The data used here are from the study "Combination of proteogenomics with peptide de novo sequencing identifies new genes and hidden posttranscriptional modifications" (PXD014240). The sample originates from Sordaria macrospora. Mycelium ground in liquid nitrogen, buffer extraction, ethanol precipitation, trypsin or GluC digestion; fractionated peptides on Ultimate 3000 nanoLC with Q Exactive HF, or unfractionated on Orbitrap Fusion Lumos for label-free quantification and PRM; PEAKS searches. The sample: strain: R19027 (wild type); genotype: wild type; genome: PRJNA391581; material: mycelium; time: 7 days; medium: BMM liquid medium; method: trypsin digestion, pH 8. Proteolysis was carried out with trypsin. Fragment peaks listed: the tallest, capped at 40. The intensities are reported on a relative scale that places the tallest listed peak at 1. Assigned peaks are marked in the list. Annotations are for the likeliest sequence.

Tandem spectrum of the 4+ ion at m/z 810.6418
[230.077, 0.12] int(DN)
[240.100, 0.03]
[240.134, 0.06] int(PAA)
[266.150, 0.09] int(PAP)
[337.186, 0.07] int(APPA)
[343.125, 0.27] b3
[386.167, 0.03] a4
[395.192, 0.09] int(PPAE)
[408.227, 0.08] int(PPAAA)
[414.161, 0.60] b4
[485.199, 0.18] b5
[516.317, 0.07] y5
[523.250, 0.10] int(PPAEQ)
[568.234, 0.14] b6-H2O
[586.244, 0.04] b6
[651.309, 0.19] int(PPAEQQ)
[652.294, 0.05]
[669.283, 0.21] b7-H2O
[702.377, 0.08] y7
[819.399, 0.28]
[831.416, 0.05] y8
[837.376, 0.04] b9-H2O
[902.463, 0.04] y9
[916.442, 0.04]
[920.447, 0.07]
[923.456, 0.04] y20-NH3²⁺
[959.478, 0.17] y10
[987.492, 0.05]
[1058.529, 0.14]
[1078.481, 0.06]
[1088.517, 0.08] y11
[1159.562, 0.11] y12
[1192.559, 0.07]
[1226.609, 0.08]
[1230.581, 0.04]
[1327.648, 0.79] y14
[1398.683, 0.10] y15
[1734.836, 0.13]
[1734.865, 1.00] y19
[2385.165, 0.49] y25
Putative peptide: (ac)-ADNAATTPAPPAEQQPPAAAPAAEGAEGEGPSKK (very high)
Modified residues: acetylation on the N-terminus; Error: +0.1 ppm; Share of listed intensity explained: 84%; Bonds covered: 15 of 33; Protein: Aspartate--tRNA ligase, cytoplasmic (SMACR_00193, A0A8S9A0Y6); Organism: Sordaria macrospora; Measured neutral mass: 3238.538 Da